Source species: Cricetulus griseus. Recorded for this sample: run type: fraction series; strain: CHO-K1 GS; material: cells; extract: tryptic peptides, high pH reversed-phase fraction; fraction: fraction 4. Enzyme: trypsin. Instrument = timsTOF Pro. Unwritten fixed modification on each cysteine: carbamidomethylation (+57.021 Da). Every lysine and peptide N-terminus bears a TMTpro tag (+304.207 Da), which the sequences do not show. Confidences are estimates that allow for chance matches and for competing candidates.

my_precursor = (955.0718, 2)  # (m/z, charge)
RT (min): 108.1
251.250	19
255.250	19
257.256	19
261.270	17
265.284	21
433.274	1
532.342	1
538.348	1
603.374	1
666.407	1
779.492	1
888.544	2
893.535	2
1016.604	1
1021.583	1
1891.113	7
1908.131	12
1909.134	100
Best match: QVATALQNLQSK [high, 90%]
Error: +0.0 ppm
Explained intensity: 50%
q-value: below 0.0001
Residues whose order the peaks leave open: T4-L6, S11-K12
Fragment annotation:
ion	m/z
b1	433.274
b2	532.342
y2	538.348
b3	603.374
y3	666.407
y4	779.492
b6	888.544
y5	893.535
b7	1016.604
y6	1021.583
parent	1909.134